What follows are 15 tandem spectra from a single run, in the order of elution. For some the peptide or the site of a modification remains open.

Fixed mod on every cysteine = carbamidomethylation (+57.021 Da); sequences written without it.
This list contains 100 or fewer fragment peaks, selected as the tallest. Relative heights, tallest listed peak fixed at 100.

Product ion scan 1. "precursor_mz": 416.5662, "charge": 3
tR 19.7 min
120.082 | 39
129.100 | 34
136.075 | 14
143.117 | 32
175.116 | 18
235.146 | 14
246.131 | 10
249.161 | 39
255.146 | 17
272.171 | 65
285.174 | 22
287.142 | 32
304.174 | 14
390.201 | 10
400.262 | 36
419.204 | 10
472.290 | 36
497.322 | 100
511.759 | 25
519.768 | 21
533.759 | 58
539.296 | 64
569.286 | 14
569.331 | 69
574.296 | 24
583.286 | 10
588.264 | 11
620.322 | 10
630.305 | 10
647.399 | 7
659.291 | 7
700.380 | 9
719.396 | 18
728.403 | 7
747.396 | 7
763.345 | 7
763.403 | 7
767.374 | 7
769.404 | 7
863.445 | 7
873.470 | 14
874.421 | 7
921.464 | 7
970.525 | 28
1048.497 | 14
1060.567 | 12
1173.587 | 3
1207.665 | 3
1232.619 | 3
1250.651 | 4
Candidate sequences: none found

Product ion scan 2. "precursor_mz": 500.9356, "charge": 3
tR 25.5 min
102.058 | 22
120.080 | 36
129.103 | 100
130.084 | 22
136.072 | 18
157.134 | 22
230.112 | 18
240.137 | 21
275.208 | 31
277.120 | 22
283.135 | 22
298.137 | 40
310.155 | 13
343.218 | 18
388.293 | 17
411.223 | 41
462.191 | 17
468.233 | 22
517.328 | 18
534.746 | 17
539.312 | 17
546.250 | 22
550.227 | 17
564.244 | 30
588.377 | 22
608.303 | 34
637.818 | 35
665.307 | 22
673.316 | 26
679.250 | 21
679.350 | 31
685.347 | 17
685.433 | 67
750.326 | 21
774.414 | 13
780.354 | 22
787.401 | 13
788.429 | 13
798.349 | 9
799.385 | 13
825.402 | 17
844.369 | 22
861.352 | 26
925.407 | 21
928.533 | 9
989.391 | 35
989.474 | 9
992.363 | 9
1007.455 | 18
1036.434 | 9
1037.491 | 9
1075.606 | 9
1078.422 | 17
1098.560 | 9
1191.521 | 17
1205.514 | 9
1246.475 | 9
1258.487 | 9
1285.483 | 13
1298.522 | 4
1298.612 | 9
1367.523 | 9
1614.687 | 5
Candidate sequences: not identified

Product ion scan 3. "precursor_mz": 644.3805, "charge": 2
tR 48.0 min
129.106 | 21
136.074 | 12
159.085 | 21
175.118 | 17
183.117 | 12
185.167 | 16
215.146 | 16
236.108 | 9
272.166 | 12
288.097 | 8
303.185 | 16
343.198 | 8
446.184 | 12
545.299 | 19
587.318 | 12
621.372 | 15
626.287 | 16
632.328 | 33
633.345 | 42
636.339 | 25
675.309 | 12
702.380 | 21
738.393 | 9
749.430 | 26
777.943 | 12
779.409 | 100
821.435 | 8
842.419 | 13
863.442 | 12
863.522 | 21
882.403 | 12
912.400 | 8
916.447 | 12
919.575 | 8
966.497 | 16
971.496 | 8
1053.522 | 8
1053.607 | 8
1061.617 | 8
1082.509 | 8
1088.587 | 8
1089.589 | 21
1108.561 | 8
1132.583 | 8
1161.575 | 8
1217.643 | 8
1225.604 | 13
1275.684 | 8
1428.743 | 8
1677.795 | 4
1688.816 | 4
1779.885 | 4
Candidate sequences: none found

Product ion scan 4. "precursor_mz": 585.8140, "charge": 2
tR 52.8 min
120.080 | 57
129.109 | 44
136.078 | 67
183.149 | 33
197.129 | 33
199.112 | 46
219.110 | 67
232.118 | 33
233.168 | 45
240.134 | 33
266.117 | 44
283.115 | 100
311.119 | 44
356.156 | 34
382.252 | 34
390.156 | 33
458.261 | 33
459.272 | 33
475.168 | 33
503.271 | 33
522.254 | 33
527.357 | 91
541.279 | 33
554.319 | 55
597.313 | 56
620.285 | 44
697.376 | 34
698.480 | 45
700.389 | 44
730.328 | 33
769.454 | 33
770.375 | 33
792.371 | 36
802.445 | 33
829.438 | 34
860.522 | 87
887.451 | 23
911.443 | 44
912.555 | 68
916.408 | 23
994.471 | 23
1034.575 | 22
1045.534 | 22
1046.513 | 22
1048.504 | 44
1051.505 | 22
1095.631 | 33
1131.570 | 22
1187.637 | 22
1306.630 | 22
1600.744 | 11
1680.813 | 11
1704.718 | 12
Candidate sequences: no peptide assigned

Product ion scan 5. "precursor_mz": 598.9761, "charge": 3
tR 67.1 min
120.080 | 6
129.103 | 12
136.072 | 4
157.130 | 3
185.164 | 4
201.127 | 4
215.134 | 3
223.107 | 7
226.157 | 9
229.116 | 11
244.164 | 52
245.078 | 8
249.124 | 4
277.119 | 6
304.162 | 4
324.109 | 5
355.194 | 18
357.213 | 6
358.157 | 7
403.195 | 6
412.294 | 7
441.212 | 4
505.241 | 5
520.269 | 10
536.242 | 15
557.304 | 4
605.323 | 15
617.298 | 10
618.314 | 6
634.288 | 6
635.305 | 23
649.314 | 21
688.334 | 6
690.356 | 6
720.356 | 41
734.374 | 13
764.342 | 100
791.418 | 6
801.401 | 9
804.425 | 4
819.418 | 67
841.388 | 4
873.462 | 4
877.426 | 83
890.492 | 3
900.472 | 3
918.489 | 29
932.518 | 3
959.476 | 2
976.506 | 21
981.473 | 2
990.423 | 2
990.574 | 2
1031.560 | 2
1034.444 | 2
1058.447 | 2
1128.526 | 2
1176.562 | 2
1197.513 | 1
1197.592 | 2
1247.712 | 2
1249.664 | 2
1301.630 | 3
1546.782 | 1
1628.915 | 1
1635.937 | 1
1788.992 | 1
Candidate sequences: {"FTLESAVDLDVGSNSIK": "weak", "FTLESAVDLVDGSNSIK": "very weak"}
Annotation, assuming the first: 120.080 is imm(F), 129.103 is y1-H2O, 249.124 is b2, 605.323 is y6, 649.314 is b6, 801.401 is y8-H2O, 819.418 is y8, 932.518 is y9, 976.506 is b9, 1546.782 is y15

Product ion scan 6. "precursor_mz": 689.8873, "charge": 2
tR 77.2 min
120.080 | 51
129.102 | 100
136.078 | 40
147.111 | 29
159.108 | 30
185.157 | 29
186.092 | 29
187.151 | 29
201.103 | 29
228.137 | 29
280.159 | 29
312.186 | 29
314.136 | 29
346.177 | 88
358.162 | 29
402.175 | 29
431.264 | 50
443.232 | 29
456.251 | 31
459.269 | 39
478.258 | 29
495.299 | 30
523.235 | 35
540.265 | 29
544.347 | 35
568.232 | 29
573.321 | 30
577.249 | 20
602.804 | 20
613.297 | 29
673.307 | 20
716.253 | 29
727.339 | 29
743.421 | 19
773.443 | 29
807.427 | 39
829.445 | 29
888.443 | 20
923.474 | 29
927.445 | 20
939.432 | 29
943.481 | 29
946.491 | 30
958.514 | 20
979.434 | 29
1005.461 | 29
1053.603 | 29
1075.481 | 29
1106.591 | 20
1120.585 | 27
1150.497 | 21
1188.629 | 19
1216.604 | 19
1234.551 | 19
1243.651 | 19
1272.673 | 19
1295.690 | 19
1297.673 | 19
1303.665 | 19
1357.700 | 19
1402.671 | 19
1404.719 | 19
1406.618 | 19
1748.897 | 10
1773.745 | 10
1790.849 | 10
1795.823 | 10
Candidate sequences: no peptide assigned

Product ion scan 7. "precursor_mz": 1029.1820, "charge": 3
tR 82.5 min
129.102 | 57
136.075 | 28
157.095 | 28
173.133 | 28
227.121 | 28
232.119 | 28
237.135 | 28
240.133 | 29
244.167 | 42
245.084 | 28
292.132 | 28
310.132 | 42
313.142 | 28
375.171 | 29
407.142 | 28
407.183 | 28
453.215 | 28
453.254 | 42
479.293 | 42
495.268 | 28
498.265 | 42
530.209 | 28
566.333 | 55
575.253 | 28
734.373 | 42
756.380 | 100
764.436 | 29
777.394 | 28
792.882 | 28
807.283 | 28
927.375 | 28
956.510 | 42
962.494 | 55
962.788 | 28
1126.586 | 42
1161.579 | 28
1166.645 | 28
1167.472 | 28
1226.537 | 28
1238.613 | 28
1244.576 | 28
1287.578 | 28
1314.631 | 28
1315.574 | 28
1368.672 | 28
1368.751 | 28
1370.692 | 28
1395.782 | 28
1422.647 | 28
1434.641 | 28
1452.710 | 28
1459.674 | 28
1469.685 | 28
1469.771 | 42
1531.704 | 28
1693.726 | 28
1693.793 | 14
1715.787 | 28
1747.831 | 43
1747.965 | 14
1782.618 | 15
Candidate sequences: no confident match

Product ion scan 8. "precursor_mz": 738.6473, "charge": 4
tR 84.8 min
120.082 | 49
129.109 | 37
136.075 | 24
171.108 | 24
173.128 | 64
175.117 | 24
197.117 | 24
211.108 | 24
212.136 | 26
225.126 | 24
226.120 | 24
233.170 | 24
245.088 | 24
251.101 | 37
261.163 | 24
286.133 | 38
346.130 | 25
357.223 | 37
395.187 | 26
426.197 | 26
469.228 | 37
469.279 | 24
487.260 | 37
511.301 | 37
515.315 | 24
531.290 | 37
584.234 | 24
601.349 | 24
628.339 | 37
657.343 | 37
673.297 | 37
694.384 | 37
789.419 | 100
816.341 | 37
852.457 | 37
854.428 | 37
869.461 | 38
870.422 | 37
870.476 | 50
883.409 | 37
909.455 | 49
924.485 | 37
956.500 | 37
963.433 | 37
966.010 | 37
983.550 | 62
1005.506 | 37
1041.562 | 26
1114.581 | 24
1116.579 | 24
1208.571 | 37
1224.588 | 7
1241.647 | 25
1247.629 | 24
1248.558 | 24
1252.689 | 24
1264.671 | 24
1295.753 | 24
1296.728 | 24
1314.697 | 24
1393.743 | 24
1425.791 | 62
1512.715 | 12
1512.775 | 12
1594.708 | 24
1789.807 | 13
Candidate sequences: unidentified

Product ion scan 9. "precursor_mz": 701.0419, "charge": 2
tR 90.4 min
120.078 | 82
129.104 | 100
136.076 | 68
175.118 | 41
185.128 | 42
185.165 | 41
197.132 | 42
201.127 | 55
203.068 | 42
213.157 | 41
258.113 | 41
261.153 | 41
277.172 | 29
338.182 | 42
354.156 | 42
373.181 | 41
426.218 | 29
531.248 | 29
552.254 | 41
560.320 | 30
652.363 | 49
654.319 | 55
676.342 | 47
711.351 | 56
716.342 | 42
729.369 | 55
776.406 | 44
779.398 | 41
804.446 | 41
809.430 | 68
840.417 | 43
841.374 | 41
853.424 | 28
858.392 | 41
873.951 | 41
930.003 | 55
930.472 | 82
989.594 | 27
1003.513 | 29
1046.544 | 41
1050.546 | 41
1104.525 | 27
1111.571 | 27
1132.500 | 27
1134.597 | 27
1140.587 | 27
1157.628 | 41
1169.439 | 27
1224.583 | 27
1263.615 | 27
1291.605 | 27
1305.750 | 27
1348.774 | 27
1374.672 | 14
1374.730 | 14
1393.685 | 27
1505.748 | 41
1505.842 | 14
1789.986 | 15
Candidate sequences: no peptide assigned

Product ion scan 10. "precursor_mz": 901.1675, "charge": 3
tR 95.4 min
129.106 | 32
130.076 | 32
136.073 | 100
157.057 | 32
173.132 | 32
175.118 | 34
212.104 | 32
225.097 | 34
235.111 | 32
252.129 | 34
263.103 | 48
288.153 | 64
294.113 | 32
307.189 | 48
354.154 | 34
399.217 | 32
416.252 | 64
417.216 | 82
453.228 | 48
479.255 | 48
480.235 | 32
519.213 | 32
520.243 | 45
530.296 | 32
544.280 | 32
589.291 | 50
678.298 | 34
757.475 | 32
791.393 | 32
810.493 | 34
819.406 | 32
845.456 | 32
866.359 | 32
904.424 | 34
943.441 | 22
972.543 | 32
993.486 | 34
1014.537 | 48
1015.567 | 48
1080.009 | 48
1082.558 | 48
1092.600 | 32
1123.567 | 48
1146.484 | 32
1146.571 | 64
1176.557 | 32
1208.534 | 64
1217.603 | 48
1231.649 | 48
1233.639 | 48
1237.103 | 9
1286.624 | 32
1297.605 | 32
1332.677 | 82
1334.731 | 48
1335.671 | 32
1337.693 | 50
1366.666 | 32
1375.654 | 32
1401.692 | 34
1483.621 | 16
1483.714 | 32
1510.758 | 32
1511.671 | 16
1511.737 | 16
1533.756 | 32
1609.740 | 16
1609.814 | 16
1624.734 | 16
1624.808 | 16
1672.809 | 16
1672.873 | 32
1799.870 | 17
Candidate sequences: unidentified

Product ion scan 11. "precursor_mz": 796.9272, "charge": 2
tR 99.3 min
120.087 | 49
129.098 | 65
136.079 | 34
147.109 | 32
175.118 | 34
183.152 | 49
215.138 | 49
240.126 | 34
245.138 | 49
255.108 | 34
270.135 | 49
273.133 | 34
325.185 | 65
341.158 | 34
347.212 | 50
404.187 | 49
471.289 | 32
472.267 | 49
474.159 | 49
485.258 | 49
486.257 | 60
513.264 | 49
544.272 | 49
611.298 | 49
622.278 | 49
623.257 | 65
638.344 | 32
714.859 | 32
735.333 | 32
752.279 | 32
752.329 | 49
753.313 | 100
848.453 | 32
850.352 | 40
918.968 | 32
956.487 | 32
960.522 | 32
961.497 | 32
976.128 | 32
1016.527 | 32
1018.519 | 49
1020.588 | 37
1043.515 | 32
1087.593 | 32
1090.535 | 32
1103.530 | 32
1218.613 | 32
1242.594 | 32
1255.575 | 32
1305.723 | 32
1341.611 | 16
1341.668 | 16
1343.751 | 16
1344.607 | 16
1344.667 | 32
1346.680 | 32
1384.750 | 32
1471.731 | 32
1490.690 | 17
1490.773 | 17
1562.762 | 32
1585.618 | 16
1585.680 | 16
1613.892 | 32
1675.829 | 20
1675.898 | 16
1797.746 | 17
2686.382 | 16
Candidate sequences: {"VAEPHGVRPENIFK": "very weak", "(ac)-MASVLASKMGLSSLR": "very weak"}
Annotation, assuming the first: 472.267 is b9^2, 638.344 is y11-H2O^2, 714.859 is b13-H2O^2

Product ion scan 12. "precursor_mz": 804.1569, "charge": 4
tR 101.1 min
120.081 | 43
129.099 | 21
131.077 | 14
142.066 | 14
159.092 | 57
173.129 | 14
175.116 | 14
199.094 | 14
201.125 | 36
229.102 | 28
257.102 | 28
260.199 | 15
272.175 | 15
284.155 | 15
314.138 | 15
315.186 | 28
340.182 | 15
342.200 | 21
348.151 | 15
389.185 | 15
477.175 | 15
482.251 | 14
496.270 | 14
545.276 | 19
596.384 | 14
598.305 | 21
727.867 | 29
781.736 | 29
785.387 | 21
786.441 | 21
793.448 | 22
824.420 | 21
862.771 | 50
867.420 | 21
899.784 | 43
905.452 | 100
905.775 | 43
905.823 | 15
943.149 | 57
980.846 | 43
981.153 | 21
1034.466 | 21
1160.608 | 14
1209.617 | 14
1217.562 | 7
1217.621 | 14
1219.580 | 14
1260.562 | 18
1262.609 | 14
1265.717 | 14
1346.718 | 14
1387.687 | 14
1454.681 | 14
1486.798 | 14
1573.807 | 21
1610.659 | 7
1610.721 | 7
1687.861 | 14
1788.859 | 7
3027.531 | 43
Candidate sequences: no peptide assigned

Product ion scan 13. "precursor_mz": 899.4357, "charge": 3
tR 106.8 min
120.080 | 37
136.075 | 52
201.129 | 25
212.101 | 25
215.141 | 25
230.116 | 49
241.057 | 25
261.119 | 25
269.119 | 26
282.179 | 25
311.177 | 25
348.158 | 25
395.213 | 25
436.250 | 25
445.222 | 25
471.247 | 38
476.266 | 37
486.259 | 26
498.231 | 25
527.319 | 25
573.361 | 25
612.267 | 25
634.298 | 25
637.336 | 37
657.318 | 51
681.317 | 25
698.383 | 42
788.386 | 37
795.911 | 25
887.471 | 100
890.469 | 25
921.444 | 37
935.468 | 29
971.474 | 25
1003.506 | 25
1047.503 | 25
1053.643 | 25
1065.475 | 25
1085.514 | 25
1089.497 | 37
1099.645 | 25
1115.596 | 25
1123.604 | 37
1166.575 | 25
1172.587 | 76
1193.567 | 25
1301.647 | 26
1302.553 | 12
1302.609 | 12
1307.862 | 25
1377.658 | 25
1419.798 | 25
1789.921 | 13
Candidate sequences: no confident match

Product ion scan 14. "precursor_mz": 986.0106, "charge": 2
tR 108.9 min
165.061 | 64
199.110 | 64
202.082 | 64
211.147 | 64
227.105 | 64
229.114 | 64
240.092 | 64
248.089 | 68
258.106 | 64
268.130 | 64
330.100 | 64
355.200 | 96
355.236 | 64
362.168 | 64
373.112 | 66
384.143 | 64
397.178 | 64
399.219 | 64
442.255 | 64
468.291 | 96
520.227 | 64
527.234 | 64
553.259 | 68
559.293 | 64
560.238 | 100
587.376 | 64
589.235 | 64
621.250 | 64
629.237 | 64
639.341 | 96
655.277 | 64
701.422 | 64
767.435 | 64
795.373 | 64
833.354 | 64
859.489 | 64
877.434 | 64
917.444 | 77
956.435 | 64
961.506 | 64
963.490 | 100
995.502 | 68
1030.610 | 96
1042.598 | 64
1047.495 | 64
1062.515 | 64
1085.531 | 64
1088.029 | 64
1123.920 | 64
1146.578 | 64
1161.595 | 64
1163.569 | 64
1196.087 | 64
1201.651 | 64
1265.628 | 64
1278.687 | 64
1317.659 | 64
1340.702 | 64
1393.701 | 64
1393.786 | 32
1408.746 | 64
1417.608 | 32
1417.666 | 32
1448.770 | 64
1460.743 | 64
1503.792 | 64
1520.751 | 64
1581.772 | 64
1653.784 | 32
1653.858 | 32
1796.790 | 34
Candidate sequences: not identified

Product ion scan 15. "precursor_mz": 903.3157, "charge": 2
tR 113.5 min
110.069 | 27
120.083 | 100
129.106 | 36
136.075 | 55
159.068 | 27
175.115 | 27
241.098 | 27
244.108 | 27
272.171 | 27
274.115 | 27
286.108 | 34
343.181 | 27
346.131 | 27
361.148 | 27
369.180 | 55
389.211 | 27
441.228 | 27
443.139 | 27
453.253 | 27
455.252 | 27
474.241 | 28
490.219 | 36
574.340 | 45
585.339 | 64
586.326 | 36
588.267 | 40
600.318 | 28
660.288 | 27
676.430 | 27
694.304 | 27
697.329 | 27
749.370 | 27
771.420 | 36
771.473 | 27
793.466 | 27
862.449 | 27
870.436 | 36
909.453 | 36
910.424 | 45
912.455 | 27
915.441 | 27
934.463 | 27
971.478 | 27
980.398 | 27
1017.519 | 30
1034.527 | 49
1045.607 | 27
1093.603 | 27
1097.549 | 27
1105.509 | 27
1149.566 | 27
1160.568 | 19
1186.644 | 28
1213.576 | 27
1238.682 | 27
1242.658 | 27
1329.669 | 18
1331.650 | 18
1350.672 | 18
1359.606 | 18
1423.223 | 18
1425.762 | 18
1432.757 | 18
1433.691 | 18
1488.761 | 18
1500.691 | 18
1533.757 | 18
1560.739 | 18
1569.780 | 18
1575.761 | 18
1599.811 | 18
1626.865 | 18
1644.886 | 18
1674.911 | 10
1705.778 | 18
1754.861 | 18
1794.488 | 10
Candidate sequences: unassigned

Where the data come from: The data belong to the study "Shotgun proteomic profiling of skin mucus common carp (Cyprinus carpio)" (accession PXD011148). The sample was obtained from Cyprinus carpio. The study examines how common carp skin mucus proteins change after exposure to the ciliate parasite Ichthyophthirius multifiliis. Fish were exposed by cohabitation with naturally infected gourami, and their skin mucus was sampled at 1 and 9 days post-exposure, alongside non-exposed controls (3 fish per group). Sample details: material: skin mucus; treatment: Ichthyophthirius multifiliis exposure by cohabitation; time: 9 days post-exposure; group: exposed 9 days. Digest: trypsin. Mass spectrometer used: TripleTOF 5600.